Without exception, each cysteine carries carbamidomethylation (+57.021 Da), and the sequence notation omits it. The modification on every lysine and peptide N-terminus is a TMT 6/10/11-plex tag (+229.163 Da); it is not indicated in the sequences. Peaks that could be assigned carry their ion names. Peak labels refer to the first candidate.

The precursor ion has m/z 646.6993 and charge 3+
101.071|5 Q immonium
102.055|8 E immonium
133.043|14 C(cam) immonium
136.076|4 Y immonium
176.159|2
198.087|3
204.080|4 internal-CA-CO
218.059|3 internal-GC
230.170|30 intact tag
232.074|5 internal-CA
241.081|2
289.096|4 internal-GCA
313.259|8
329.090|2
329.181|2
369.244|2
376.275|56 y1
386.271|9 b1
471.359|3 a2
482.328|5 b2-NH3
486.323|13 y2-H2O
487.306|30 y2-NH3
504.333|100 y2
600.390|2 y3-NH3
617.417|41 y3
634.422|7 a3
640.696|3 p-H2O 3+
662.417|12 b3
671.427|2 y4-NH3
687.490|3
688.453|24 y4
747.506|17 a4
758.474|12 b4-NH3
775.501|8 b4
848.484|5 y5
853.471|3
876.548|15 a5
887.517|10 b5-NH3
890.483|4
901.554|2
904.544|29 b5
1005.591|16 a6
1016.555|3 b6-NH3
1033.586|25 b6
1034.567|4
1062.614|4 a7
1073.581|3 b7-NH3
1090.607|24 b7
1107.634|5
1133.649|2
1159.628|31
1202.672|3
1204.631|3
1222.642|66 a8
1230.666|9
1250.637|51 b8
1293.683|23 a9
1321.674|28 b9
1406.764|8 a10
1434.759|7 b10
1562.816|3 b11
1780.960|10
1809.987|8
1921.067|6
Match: RLYIEEGCAIQK - 0.99
Mods: only the fixed ones
Elemental formula: C80[13C]8H146N20[15N]2O24S
Precursor mass error: -2.5 ppm
Explained intensity: 87%
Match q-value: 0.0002
From protein: Succinate--CoA ligase [ADP-forming] subunit beta (sucC, P66871)
Residues: 95-106
Organism: Staphylococcus aureus
Measured neutral mass: 1937.076 Da

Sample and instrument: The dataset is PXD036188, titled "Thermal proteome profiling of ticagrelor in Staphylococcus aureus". The sample was prepared from Staphylococcus aureus. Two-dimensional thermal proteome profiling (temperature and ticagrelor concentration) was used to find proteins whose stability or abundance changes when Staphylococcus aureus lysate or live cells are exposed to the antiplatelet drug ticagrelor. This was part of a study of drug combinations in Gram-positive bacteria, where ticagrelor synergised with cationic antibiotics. Enzymatic digestion was performed using trypsin. For these measurements the instrument was Q Exactive.